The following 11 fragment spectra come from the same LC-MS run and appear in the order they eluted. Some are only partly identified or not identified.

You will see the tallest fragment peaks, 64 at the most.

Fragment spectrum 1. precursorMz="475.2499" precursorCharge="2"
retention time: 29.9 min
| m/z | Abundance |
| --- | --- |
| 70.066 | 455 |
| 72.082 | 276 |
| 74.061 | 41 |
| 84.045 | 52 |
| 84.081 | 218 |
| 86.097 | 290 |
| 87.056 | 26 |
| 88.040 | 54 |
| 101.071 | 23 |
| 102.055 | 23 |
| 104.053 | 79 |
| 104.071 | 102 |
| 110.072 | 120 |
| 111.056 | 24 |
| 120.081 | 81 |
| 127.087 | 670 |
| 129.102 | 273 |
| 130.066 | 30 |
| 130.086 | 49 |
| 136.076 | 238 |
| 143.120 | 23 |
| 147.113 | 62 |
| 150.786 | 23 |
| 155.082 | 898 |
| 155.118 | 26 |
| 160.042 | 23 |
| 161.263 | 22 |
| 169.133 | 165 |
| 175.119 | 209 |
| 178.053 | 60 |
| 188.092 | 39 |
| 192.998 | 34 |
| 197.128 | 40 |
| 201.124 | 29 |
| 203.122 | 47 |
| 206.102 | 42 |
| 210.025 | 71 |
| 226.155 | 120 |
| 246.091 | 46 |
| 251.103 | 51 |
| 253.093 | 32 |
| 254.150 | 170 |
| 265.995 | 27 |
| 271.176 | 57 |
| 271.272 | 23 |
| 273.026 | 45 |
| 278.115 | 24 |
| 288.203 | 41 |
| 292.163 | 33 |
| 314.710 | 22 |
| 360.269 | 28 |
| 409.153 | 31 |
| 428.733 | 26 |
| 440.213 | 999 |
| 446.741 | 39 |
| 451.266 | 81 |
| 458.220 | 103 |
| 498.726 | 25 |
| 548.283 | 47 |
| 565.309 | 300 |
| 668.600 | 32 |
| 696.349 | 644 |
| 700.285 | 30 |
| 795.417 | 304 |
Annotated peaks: P immonium = 70.066, V immonium = 72.082, L/I immonium = 86.097, N immonium = 87.056, M immonium = 104.053, a2 = 127.087, Y immonium = 136.076, b2 = 155.082, internal-PV-CO = 169.133, y1 = 175.119, internal-PV = 197.128, a3 = 226.155, internal-MN = 246.091, b3 = 254.150, y2-NH3 = 271.176, internal-NY = 278.115, y2 = 288.203, internal-MNY = 409.153, y7++ = 446.741, y3 = 451.266, y4-NH3 = 548.283, y4 = 565.309, y5 = 696.349, y6 = 795.417
Proposed sequence: GPVMNYLR
Probability correct: 99%
PTMs: none
Intensity explained: 63%
Backbone bonds with an ion: 7 of 7
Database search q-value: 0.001
Precursor neutral mass: 948.485 Da

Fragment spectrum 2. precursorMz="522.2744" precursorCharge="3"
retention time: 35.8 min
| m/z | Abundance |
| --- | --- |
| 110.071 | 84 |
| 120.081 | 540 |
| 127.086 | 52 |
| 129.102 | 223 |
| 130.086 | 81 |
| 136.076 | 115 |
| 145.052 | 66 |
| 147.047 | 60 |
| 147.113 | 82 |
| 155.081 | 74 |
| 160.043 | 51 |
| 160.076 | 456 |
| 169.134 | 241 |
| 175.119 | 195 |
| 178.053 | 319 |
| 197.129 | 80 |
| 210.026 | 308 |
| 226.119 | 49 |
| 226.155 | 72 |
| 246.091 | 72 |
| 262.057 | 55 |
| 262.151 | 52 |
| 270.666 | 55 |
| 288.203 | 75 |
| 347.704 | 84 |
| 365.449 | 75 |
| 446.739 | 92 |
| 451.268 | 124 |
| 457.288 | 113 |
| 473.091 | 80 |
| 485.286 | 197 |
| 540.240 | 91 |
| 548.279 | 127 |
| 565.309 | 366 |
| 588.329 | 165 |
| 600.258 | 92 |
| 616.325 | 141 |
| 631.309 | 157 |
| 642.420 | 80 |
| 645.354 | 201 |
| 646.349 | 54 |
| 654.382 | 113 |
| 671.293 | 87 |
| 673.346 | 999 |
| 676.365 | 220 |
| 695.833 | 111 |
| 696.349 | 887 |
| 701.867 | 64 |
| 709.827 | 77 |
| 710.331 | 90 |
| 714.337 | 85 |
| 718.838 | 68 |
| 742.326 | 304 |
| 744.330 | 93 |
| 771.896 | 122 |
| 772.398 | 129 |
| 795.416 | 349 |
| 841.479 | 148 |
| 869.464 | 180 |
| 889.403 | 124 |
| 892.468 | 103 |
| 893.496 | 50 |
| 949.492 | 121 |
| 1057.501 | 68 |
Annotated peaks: b2-NH3++ = 127.086, Y immonium = 136.076, internal-GP = 155.081, internal-PV-CO = 169.134, y1 = 175.119, internal-PV = 197.129, internal-MN = 246.091, y2 = 288.203, y7++ = 446.739, y3 = 451.268, a5 = 457.288, b5 = 485.286, y4-NH3 = 548.279, y4 = 565.309, a6 = 588.329, b6 = 616.325, a7 = 645.354, b7 = 673.346, y5 = 696.349, y6 = 795.416, b9 = 869.464, y7 = 892.468, y8 = 949.492
Proposed sequence: LRGSAMGPVMNYLR
Probability correct: 99%
PTMs: none
Intensity explained: 49%
Backbone bonds with an ion: 9 of 13
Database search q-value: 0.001
Precursor neutral mass: 1563.801 Da

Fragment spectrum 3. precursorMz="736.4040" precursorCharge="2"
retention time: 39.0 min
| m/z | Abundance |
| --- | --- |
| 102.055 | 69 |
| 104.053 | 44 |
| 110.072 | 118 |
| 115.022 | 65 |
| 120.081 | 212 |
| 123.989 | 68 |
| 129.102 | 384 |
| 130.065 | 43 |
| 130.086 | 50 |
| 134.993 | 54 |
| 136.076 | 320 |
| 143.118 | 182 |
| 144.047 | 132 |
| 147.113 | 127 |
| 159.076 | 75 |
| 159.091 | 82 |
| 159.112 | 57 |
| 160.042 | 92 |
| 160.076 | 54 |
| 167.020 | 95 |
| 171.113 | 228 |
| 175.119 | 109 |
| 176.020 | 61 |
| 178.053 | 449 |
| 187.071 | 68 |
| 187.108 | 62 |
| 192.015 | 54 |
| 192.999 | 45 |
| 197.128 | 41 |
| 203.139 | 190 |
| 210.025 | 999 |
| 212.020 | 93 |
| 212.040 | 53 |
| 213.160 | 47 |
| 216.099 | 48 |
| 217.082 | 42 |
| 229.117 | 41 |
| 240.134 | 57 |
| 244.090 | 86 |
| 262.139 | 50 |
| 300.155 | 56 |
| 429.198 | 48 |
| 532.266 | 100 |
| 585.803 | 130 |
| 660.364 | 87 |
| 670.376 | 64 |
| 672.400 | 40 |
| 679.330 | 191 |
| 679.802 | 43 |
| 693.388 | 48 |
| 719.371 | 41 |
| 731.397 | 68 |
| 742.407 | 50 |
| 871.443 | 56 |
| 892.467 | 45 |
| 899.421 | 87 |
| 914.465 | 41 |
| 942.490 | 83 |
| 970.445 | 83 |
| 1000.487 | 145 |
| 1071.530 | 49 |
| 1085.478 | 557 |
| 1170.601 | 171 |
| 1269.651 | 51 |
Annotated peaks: E immonium = 102.055, a2 = 143.118, b2 = 171.113, y2 = 203.139, b3 = 300.155, b4 = 429.198, b11++ = 585.803, b6 = 670.376, b9 = 942.490, b11 = 1170.601
Proposed sequence: VAEEKLGSQLDVLA
Probability correct: 99%
PTMs: none
Intensity explained: 16%
Backbone bonds with an ion: 7 of 13
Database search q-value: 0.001
Precursor neutral mass: 1470.793 Da

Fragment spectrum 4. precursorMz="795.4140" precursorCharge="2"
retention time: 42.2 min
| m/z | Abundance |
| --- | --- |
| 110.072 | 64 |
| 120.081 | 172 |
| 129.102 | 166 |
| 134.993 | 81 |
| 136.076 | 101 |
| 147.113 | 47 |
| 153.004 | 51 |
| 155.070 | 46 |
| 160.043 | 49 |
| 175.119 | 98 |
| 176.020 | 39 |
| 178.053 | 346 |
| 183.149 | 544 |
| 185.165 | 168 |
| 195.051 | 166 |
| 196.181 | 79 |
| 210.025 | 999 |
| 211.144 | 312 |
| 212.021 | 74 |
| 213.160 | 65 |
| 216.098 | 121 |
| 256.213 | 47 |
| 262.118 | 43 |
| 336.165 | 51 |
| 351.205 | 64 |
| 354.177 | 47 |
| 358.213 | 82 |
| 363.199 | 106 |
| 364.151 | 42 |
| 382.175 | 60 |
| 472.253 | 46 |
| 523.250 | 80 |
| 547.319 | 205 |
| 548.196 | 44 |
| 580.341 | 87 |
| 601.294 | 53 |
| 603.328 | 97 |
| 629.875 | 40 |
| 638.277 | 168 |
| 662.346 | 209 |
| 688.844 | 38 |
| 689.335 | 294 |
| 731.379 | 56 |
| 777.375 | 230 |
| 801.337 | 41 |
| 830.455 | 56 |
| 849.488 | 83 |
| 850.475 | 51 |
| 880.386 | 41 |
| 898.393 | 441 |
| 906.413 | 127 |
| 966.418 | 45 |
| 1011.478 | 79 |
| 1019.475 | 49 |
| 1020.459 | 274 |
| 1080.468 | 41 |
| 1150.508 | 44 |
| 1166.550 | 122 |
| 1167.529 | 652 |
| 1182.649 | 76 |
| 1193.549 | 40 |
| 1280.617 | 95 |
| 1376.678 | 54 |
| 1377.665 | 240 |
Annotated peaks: F immonium = 120.081, y1 = 175.119, a2 = 185.165, b2 = 213.160, internal-PIF = 358.213, y3 = 363.199, internal-PIFN = 472.253, y5 = 547.319, internal-PIFNE = 601.294, y6 = 662.346, y12++ = 689.335, y7 = 777.375, y8 = 906.413, y9 = 1020.459, y10-NH3 = 1150.508, y10 = 1167.529, y11 = 1280.617, y12 = 1377.665
Proposed sequence: VIPIFNEN[+0.9840]DAISTR
Probability correct: 99%
PTMs: deamidation on N8
Intensity explained: 37%
Backbone bonds with an ion: 10 of 13
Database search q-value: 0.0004
Precursor neutral mass: 1588.813 Da

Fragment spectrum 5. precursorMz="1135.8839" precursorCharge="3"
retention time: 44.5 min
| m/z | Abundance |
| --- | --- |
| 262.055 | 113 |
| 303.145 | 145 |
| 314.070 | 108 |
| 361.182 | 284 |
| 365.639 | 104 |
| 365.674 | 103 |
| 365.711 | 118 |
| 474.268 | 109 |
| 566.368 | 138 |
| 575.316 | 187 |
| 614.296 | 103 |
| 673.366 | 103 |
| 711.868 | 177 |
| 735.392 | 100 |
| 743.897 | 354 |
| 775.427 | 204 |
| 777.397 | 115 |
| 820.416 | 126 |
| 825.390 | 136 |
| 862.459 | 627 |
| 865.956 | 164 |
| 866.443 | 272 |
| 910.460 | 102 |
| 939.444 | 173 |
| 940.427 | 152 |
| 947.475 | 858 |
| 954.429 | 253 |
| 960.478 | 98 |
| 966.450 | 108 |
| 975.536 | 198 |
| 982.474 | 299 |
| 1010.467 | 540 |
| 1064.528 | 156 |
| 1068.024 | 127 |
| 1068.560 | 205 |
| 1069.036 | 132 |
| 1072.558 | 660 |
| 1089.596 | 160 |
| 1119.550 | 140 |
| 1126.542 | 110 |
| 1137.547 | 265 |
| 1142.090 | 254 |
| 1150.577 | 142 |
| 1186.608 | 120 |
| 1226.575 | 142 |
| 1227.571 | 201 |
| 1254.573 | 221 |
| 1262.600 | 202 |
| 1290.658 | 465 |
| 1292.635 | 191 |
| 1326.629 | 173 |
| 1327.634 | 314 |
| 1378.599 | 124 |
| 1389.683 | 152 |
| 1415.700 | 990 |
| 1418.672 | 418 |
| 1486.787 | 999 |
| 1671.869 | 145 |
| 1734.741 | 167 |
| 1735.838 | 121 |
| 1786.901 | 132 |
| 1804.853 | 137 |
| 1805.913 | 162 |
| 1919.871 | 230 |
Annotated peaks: b2-NH3 = 303.145, y3 = 361.182, y4 = 474.268, y5 = 575.316, y14-NH3++ = 735.392, y14++ = 743.897, y7 = 775.427, b7 = 825.390, y8 = 862.459, b8 = 939.444, y9 = 975.536, a9 = 982.474, b9 = 1010.467, y21-NH3++ = 1068.024, y10-NH3 = 1072.558, y10 = 1089.596, y11-NH3 = 1186.608, b11 = 1254.573, y12 = 1290.658, y14 = 1486.787, y17 = 1671.869, b15 = 1734.741, y18 = 1786.901, b18 = 1919.871
Proposed sequence: YRPSSAYNAPFYTTN[+0.9840]GGAPVSNNISSLTIGER
Probability correct: 85%
Also possible: another sequence or form, 15%
PTMs: deamidation on N15
Intensity explained: 46%
Backbone bonds with an ion: 15 of 31
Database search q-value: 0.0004
Precursor neutral mass: 3404.630 Da

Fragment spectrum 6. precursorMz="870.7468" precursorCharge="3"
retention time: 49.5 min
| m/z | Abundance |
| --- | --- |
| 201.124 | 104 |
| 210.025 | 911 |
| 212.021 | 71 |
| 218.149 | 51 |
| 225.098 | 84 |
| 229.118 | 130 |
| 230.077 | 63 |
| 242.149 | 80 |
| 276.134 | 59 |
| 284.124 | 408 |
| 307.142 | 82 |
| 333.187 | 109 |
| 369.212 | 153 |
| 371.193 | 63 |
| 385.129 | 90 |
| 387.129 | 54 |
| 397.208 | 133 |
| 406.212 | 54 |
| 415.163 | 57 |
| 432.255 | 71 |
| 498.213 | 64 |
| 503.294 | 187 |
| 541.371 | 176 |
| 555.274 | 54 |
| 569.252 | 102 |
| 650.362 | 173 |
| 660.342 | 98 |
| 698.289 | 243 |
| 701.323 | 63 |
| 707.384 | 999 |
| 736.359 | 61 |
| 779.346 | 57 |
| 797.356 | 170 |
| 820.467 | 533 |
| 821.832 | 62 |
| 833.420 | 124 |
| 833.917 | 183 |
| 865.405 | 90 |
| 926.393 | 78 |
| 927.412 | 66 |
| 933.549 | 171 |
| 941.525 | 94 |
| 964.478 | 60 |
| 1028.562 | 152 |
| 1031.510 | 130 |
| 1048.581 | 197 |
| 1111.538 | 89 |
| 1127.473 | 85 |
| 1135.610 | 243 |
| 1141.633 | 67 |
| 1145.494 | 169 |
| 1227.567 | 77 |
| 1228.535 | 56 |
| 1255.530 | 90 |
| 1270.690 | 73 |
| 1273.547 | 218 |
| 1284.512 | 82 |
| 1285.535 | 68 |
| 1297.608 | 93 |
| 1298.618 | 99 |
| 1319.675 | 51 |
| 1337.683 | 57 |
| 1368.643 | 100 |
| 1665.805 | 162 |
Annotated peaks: internal-AVA = 242.149, internal-GFA = 276.134, y3 = 333.187, y4 = 432.255, y5 = 503.294, y6 = 650.362, y12-H2O++ = 660.342, b6 = 701.323, y7 = 707.384, y8 = 820.467, y9 = 933.549, y10 = 1048.581, b11-H2O = 1127.473, y11 = 1135.610, b11 = 1145.494, b12-H2O = 1255.530, b12 = 1273.547, y12-H2O = 1319.675, y12 = 1337.683
Proposed sequence: EGYTIHGNTGDQW[+15.9949]SDLLGFAVASR
Probability correct: 90%
PTMs: oxidation on W13
Intensity explained: 40%
Backbone bonds with an ion: 12 of 23
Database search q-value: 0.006
Precursor neutral mass: 2609.219 Da

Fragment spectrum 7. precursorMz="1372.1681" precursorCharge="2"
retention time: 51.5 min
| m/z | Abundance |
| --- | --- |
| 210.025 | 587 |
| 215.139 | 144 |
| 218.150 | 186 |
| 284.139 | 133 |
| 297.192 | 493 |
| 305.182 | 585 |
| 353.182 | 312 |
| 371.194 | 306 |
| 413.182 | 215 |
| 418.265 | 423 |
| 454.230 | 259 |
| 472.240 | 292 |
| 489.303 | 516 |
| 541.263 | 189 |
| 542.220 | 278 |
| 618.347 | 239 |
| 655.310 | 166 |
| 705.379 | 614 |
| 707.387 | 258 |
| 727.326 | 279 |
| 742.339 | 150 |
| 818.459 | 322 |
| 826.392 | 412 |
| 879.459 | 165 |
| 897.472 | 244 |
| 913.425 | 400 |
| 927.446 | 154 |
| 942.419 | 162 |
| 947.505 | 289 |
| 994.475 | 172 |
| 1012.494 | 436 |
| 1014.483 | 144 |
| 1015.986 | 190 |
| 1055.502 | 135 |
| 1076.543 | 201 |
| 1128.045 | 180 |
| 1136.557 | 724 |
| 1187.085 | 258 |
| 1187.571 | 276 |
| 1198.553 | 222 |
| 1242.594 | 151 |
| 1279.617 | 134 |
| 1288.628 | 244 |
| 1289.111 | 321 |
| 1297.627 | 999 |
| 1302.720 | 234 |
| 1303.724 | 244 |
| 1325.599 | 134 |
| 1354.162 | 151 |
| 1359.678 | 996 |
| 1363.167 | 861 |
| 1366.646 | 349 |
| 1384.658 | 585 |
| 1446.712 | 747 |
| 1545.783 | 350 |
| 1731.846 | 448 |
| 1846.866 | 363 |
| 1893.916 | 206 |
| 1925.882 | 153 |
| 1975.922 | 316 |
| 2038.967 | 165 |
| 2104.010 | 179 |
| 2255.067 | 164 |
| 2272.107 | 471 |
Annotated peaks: a2 = 215.139, y2 = 218.150, internal-PW = 284.139, internal-PAK = 297.192, y3 = 305.182, b3-H2O = 353.182, b3 = 371.194, internal-PWE = 413.182, y4 = 418.265, b4-H2O = 454.230, b4 = 472.240, y5 = 489.303, internal-PAKEN[+0.9840] = 541.263, y6 = 618.347, internal-PWEEL = 655.310, y7 = 705.379, internal-PWEELS = 742.339, y8 = 818.459, b8-H2O = 879.459, b8 = 897.472, y9 = 947.505, b9-H2O = 994.475, b9 = 1012.494, y10 = 1076.543, y21-NH3++ = 1128.045, y21++ = 1136.557, y22++ = 1187.085, b11 = 1198.553, y23-NH3++ = 1242.594, b12-H2O = 1279.617, b12 = 1297.627, y12 = 1359.678, parent-H2O++ = 1363.167, b13-H2O = 1366.646, b13 = 1384.658, y13 = 1446.712, y14 = 1545.783, y16 = 1731.846, y17 = 1846.866, b17 = 1925.882, y18 = 1975.922, b18 = 2038.967, y19 = 2104.010, y21 = 2272.107
Proposed sequence: ELQTPAKEN[+0.9840]GEVSPWEELSEALSAK
Probability correct: 99%
PTMs: deamidation on N9
Intensity explained: 76%
Backbone bonds with an ion: 18 of 24
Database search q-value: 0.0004
Precursor neutral mass: 2742.322 Da

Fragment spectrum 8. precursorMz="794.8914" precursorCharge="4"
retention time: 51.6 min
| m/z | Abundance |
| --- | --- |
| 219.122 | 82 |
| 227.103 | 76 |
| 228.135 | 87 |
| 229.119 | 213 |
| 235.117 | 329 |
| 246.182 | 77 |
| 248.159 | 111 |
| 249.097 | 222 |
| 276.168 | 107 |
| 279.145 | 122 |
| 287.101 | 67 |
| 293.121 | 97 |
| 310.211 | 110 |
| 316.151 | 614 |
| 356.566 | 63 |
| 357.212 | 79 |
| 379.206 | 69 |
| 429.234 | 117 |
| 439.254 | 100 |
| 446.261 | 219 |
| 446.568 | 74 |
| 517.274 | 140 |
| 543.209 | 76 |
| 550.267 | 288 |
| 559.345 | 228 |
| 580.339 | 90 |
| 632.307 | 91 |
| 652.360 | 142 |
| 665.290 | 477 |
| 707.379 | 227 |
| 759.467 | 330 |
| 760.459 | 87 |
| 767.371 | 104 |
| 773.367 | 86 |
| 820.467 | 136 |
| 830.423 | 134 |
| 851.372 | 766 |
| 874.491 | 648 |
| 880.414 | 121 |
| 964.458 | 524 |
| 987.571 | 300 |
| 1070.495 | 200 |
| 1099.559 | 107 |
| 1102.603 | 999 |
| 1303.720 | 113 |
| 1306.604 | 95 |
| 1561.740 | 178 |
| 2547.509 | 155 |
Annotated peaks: y2 = 248.159, b2 = 276.168, internal-N[+0.9840]GN = 287.101, internal-PLV = 310.211, internal-SLD = 316.151, y3 = 379.206, internal-EPLV = 439.254, y5 = 550.267, y6 = 665.290, y7 = 851.372, y8 = 964.458, b11-H2O = 1099.559, y11 = 1306.604, b15 = 1561.740
Proposed sequence: FKPLAGTDEASLDSEPLVENVLWN[+0.9840]GNMTK
Probability correct: 90%
PTMs: deamidation on N24
Intensity explained: 37%
Backbone bonds with an ion: 9 of 28
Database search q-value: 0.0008
Precursor neutral mass: 3175.536 Da

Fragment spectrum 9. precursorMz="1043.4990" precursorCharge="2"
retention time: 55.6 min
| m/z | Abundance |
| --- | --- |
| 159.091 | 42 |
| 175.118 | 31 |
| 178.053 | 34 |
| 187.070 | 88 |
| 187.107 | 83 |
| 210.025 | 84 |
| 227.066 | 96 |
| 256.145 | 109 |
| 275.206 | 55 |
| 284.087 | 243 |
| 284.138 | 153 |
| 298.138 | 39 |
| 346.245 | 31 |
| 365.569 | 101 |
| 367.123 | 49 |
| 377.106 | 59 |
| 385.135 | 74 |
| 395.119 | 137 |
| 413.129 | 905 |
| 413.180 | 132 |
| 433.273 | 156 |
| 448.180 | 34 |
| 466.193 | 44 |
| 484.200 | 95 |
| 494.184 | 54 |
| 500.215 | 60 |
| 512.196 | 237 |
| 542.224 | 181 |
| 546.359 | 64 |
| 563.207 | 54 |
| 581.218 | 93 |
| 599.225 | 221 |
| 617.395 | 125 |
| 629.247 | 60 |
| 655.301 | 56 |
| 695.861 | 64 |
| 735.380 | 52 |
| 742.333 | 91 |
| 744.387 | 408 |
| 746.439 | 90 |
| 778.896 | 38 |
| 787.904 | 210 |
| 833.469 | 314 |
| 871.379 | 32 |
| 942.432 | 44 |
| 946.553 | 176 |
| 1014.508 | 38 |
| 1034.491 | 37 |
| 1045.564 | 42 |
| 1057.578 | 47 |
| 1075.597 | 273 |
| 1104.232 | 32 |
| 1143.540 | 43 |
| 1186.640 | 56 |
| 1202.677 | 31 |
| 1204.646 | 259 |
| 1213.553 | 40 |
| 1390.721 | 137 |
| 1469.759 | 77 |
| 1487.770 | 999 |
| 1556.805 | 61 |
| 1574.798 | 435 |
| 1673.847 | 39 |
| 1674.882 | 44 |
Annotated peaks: W immonium = 159.091, internal-GE = 187.070, internal-VS = 187.107, b2 = 227.066, internal-PW-CO = 256.145, y2 = 275.206, b3 = 284.087, internal-PW = 284.138, y3 = 346.245, a4 = 385.135, b4-H2O = 395.119, b4 = 413.129, internal-PWE = 413.180, y4 = 433.273, a5 = 484.200, b5-H2O = 494.184, internal-SPWE = 500.215, b5 = 512.196, internal-PWEE = 542.224, y5 = 546.359, b6-H2O = 581.218, b6 = 599.225, y6 = 617.395, internal-PWEEL = 655.301, y12++ = 695.861, y13-H2O++ = 735.380, internal-PWEELS = 742.333, y13++ = 744.387, y7 = 746.439, y14-H2O++ = 778.896, y14++ = 787.904, y8 = 833.469, y9 = 946.553, parent-H2O++ = 1034.491, y10-H2O = 1057.578, y10 = 1075.597, y11 = 1204.646, y12 = 1390.721, y13-H2O = 1469.759, y13 = 1487.770, y14 = 1574.798
Proposed sequence: EN[-17.0265]GEVSPWEELSEALSAKK
Probability correct: 75%
Also possible: another sequence or form, 25%
Precursor neutral mass: 2084.983 Da

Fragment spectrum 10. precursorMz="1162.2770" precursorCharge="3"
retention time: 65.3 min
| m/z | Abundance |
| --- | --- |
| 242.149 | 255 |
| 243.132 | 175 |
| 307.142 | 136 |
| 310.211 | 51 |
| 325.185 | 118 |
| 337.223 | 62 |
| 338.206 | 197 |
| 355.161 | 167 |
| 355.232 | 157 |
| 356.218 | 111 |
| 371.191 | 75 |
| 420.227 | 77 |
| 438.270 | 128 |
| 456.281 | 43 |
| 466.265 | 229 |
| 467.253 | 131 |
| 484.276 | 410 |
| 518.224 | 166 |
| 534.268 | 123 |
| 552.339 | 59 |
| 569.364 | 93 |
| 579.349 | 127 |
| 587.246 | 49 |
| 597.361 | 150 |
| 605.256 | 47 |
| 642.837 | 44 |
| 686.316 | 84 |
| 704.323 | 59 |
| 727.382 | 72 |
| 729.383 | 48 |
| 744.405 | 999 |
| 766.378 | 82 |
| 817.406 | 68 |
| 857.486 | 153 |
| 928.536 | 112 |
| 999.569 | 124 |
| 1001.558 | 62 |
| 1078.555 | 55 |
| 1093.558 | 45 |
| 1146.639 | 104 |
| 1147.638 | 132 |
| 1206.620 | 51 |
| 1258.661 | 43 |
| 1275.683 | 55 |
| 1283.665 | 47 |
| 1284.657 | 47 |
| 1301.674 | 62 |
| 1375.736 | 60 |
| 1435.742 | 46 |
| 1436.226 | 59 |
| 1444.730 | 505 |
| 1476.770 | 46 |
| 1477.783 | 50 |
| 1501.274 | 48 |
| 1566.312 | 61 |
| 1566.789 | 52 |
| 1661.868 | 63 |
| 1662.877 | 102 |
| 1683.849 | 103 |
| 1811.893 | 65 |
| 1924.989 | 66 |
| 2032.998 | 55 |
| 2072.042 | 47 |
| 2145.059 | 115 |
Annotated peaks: no ion series assigned
Proposed sequence: unassigned
Precursor neutral mass: 3483.809 Da

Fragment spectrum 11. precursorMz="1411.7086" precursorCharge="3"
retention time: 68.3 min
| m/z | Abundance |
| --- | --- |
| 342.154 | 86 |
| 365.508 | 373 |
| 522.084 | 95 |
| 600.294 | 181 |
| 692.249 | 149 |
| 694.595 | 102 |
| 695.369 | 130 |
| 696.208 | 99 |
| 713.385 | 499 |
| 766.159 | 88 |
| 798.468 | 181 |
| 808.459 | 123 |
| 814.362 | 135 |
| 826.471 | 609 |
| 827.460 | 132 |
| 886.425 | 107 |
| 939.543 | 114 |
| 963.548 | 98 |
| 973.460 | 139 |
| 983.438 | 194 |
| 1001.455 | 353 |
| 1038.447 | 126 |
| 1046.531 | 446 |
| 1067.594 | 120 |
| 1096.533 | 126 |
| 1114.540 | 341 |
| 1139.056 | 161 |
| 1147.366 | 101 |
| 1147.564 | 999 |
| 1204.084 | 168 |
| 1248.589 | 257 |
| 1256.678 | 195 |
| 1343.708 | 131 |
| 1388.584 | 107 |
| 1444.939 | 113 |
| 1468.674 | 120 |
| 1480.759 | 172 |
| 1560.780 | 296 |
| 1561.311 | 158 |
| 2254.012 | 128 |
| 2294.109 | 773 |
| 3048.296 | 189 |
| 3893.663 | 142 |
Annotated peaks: b7 = 692.249, a10 = 973.460, b10-H2O = 983.438, b10 = 1001.455, y9 = 1046.531, b11-H2O = 1096.533, b11 = 1114.540, y20-NH3++ = 1139.056, y20++ = 1147.564, y11 = 1256.678, y12 = 1343.708, y13 = 1480.759, y20 = 2294.109
Proposed sequence: N[+0.9840]GGFEEGPLVLPGSTTGVLIPPFIEDDHSPLPGWMVESLK
Probability correct: 55%
Also possible: another sequence or form, 45%
Precursor neutral mass: 4232.104 Da

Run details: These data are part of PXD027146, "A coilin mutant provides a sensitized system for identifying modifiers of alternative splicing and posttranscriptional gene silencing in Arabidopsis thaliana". The sample was sourced from Arabidopsis thaliana. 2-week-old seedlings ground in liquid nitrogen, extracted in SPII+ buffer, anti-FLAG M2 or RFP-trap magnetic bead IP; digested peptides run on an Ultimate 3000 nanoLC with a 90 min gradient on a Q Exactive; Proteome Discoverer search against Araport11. Enzymatic digestion was performed using trypsin. Spectra from Q Exactive, fragmentation method HCD.